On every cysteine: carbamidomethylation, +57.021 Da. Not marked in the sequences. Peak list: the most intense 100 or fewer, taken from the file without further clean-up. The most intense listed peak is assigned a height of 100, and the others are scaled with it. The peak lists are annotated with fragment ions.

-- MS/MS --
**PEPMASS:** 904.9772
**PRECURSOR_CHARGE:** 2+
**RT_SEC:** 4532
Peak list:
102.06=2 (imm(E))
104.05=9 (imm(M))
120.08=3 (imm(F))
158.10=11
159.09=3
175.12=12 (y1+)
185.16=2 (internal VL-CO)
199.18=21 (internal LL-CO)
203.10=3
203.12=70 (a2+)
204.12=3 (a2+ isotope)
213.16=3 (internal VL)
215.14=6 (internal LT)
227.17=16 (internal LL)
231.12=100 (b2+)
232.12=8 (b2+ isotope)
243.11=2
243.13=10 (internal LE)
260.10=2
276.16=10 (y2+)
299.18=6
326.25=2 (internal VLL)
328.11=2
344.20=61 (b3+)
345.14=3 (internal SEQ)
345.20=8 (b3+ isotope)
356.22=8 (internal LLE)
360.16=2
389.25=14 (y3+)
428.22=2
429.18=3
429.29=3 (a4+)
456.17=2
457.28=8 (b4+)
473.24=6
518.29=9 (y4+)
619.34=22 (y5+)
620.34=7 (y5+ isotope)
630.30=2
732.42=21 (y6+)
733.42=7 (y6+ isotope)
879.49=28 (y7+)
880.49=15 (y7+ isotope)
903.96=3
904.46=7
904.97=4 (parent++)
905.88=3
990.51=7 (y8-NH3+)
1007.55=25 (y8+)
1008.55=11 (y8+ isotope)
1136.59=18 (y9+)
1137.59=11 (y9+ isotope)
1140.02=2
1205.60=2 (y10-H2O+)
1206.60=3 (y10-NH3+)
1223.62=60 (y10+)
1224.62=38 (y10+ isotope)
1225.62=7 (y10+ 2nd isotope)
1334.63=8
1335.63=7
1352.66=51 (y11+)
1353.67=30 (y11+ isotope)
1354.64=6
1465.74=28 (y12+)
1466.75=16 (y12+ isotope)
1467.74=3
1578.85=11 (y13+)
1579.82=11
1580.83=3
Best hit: MVLLESEQFLTELTR, probability 99%
Mods: none | Molecular formula: C80H133N19O26S | Monoisotopic mass: 1807.9390 Da | Precursor mass error: +0.5 ppm | Bond coverage: 13 of 14 | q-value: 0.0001 | Taxon: Homo sapiens | Measured neutral mass: 1807.940 Da | Order not fixed by the main ion series: M1-V2

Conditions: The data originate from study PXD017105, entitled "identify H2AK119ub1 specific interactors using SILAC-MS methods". Derived from Homo sapiens. Sample details: strain: HEK293T; material: nuclear extract pull-down; extract: mononucleosome pull-down, in-gel digest; bait: H2AK119ub1 mononucleosome and unmodified H2A mononucleosome mixed. Enzyme used for proteolysis: trypsin. Measured on Q Exactive (HCD).